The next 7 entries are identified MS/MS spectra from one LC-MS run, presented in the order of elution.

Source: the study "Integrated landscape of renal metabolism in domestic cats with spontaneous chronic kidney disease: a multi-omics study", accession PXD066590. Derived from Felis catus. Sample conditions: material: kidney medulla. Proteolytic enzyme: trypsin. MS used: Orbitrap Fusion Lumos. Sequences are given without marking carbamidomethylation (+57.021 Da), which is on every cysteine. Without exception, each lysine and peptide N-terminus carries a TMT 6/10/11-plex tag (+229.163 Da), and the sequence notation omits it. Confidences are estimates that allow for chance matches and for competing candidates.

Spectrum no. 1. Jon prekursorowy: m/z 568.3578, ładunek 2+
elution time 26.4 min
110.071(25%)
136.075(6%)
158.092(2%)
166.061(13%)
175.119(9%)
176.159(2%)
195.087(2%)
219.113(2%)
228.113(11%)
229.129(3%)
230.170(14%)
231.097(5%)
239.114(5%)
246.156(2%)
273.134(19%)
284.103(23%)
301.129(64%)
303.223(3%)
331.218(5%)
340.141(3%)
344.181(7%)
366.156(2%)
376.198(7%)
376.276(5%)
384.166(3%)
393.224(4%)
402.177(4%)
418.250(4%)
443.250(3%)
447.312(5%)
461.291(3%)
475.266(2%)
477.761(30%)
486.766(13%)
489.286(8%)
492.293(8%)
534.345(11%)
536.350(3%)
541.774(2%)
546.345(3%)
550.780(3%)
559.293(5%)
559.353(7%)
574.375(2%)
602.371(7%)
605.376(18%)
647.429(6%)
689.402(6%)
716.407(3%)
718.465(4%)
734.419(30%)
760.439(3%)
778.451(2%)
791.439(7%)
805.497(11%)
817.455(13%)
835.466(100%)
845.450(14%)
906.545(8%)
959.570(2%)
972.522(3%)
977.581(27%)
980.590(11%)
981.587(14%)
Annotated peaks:
376.28  y1 +K
447.31  y2 +A
534.35  y3 +S
647.43  y4 +L
718.47  y5 +A
805.50  y6 +S
331.22  b1 +T
418.25  b2 +S
489.29  b3 +A
602.37  b4 +L
689.40  b5 +S
760.44  b6 +A
303.22  a1
461.29  a3
574.38  a4
559.35  p-H2O 2+
230.17  tag ion
Leading candidate: TSALSAK, 90%
Monoisotopic mass: 1134.7014 Da; Cleavages seen: 6 of 6; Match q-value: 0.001

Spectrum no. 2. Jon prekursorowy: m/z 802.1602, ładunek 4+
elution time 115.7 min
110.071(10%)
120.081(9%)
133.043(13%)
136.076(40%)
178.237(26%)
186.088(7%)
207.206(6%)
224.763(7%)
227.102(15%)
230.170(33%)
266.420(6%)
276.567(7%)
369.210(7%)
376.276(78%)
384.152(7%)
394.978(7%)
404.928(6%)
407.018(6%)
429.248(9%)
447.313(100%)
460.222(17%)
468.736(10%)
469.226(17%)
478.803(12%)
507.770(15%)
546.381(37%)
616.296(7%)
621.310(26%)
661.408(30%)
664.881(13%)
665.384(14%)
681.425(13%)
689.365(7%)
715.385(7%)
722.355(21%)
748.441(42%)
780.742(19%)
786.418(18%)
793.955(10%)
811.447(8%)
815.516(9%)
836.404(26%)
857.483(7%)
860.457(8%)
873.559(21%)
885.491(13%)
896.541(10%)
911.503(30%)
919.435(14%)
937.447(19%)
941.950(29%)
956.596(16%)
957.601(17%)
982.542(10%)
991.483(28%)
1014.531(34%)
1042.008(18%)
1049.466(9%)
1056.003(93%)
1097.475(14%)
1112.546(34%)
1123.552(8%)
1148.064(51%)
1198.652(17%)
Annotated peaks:
376.28  y1 +K
447.31  y2 +A
546.38  y3 +V
661.41  y4 +D
748.44  y5 +S
911.50  y6 +Y
982.54  y7 +A
621.31  b3 +DEF
722.36  b4 +T
836.40  b5 +N
937.45  b6 +T
1097.48  b7 +C
941.95  b12 2+
991.48  b13 2+ +V
1056.00  b14 2+ +E
1112.55  b15 2+ +I
1148.06  b16 2+ +A
919.44  b6-H2O
689.37  internal SDKE
786.42  internal PSDKE
885.49  internal PSDKEV
120.08  imm. F
133.04  imm. C(cam)
136.08  imm. Y
230.17  tag ion
Leading candidate: DEFTNTCPSDKEVEIAYSDVAK, 99%
Monoisotopic mass: 3204.6105 Da; Cleavages seen: 15 of 21; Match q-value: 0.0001

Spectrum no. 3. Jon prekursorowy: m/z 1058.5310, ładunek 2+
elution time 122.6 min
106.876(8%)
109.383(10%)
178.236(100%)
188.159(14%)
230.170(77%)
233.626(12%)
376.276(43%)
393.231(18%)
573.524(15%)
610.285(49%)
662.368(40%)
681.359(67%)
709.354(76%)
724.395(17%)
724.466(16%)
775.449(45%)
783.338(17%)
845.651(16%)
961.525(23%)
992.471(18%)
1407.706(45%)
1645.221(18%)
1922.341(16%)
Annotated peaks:
376.28  y1 +K
662.37  y4 +GND
775.45  y5 +L
961.53  y6 +W
1407.71  y10
393.23  b1 +Y
610.29  b3 +CG
709.35  b4 +V
992.47  b7 +PGE
681.36  a4
230.17  tag ion
Leading candidate: YCGVPGEYWLGNDK, 99%
Monoisotopic mass: 2115.0501 Da; Cleavages seen: 8 of 13; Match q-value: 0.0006

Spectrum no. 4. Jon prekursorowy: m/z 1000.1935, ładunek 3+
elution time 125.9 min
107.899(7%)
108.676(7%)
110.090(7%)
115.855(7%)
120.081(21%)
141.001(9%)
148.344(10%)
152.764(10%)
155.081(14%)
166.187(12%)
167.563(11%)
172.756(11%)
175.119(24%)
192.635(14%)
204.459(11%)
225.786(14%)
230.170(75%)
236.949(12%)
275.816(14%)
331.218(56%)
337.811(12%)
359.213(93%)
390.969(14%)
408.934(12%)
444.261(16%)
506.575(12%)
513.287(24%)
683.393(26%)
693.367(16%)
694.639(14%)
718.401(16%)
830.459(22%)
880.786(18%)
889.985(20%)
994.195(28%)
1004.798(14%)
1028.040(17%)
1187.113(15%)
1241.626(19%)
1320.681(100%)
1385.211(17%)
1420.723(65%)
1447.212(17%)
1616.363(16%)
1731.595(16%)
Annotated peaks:
175.12  y1 +R
693.37  y6
718.40  y10 2+
889.99  y13 2+ +LTE
1028.04  y15 2+ +FE
1187.11  y18 2+ +GFN
1320.68  y21 2+ +PGL
359.21  b1 +E
513.29  b3 +PG
683.39  b5 +LG
830.46  b6 +F
331.22  a1
994.20  p-H2O 3+
155.08  internal PG
120.08  imm. F
230.17  tag ion
Leading candidate: EPGLGFNFELTEQQKEFQATAR, 90%
Monoisotopic mass: 2997.5602 Da; Cleavages seen: 10 of 21; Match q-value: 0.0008

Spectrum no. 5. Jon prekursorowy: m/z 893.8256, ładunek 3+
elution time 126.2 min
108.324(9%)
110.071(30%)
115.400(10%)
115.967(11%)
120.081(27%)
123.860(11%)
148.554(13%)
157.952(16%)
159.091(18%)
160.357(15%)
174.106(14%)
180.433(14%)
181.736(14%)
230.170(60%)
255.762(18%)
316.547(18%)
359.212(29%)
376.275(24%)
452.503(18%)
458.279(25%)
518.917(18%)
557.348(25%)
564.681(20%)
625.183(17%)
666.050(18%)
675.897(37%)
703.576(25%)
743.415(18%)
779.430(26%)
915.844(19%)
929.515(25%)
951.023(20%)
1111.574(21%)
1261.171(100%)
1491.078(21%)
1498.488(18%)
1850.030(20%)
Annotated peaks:
376.28  y1 +K
779.43  y5
675.90  y8 2+ +VKD
1850.03  y12
359.21  b1 +E
458.28  b2 +V
557.35  b3 +V
743.42  b5 +AD
929.52  b7 +SV
951.02  b13 2+
159.09  imm. W
230.17  tag ion
Leading candidate: EVVADSVWVDVKDSCVGK, 99%
Monoisotopic mass: 2678.4558 Da; Cleavages seen: 9 of 17; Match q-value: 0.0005

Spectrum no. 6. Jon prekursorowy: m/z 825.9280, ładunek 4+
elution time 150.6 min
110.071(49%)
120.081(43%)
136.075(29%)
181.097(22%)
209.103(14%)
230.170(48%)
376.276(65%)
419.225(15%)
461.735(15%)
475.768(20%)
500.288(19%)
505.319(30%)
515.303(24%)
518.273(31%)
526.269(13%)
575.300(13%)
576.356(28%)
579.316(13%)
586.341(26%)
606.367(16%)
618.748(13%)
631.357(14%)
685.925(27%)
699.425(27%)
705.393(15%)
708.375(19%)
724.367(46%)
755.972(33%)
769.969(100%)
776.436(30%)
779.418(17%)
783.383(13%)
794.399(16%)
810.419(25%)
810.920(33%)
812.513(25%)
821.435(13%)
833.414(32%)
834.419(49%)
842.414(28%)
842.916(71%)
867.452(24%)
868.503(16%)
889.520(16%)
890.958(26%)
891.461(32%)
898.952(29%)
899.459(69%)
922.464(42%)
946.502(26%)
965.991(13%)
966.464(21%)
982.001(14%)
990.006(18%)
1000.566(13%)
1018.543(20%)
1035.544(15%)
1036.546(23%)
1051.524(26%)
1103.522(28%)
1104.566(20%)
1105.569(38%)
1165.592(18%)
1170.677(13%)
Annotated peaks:
376.28  y1 +K
505.32  y2 +E
576.36  y3 +A
705.39  y4 +E
776.44  y5 +A
889.52  y6 +I
579.32  b2 +YW
794.40  b4 +SQ
922.46  b5 +Q
1035.54  b6 +I
136.08  imm. Y
230.17  tag ion
Leading candidate: YWSQQIEESTTVITSQTAEIAEAEK, 90%
Monoisotopic mass: 3299.6815 Da; Cleavages seen: 10 of 24; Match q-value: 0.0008

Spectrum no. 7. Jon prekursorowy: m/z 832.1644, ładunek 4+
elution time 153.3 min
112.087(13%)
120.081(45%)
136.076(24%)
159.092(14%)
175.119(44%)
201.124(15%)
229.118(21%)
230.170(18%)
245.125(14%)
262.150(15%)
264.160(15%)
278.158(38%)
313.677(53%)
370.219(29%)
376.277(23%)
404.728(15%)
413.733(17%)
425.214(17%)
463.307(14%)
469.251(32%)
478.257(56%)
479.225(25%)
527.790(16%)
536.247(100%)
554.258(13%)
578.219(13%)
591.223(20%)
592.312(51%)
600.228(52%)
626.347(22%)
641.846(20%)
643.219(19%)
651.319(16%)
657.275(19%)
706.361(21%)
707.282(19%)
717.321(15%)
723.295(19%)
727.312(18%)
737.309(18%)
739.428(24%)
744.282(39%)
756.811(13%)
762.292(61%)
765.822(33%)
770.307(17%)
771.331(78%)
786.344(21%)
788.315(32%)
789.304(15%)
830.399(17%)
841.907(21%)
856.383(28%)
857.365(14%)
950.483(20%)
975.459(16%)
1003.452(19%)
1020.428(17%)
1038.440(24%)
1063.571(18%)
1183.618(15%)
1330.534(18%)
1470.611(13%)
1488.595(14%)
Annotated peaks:
651.32  y6
950.48  y8 +WL
1063.57  y9 +L
278.16  b3 2+ +STH
626.35  b4 +A
313.68  b4 2+
739.43  b5 +L
370.22  b5 2+
413.73  b6 2+ +S
478.26  b7 2+ +E
527.79  b8 2+ +V
1183.62  b9 +E
592.31  b9 2+
641.85  b10 2+ +V
706.36  b11 2+ +E
404.73  b6-H2O 2+
469.25  b7-H2O 2+
841.91  b14-H2O 2+
120.08  imm. F
159.09  imm. W
230.17  tag ion
Leading candidate: STHALSEVEVESDSFMNAVLWLHTHLGS, 90%
Monoisotopic mass: 3324.6288 Da; Cleavages seen: 12 of 27; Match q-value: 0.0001